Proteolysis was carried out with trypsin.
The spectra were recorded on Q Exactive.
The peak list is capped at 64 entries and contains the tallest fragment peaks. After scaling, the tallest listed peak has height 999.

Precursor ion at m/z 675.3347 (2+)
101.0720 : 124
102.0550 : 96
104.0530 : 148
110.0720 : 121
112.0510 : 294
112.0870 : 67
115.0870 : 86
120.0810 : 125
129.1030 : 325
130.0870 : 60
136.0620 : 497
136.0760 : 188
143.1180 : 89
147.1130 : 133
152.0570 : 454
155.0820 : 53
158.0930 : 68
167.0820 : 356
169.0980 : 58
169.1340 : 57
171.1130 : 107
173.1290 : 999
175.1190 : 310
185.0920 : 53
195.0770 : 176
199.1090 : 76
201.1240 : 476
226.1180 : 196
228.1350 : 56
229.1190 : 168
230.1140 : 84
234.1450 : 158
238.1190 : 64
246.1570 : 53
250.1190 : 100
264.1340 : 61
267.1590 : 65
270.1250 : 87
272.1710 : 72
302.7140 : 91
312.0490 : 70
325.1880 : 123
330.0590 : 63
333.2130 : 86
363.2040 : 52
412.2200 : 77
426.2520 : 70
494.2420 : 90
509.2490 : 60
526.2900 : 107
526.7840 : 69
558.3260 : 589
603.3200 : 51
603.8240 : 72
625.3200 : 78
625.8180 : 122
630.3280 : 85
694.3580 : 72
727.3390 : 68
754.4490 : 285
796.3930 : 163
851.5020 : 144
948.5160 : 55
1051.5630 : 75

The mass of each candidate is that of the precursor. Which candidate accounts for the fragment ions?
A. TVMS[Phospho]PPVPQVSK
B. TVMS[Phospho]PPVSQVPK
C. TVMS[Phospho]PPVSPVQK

A; TVMS[Phospho]PPVPQVSK. For the b and y ions, the match counts are 8 for A, 6 for B and 6 for C.

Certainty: strong
Fragment annotation:
y1 147.1130
y2 234.1450
y3 333.2130
y5 558.3260
y7 754.4490
y8 851.5020
y8(2+) 426.2520
b2 201.1240
y1-H2O 129.1030
y1-NH3 130.0870
y10-H3PO4 1051.5630
y10-H3PO4(2+) 526.2900
b7-H3PO4 694.3580
a2 173.1290
internal VPQ 325.1880
internal PQVS 412.2200
imm Q 101.0720
imm M 104.0530